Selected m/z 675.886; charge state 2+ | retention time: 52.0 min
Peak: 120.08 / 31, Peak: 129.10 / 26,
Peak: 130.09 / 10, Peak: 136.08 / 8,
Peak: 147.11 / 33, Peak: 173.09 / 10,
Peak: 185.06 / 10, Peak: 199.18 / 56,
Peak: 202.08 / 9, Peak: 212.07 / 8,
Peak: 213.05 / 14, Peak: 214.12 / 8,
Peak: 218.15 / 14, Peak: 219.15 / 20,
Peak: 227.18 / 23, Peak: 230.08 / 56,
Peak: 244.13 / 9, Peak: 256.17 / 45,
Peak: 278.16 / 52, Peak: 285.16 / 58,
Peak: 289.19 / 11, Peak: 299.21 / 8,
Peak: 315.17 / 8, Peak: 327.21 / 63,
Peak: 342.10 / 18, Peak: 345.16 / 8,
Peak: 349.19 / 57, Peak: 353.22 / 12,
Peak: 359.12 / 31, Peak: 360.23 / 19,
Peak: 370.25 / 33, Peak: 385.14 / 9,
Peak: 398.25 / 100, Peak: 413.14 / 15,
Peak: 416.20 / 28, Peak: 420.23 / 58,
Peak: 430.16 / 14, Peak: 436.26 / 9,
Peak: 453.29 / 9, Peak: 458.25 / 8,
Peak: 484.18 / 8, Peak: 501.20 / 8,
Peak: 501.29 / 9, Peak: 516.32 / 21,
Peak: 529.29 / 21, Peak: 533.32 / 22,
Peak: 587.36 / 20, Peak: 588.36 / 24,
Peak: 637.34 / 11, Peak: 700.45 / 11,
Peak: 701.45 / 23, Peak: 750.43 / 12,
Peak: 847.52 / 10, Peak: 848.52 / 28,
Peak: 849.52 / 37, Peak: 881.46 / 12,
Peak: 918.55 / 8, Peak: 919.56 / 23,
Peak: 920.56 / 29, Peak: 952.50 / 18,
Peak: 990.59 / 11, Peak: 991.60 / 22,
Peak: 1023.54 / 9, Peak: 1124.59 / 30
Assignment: IITAAMINNYVK
Probability: 0.99
Next best: none in contention
Mods: none; Elemental formula: C61H103N15O17S; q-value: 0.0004; Precursor neutral mass: 1349.757 Da; Residues the ladder does not order: N8-V11
Interpreted peaks: [(129.10, "y1-H2O"), (130.09, "y1-NH3"), (136.08, "immonium Y"), (147.11, "y1"), (199.18, "a2"), (227.18, "b2"), (637.34, "y5"), (750.43, "y6"), (881.46, "y7"), (952.50, "y8"), (1023.54, "y9"), (1124.59, "y10")]
Probable second peptide in the scan: DNEAAFLAGVAAAK (2+), giving y2 218.15, b2 230.08, y3 289.19, b3 359.12, y4 360.23, b4 430.16, b5 501.20, y6 516.32, y7 587.36, y9 847.52, y10 918.55

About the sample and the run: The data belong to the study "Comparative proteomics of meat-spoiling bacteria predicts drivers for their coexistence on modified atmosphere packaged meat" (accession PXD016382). Digestion protease: trypsin. These are HCD spectra acquired on Q Exactive HF-X.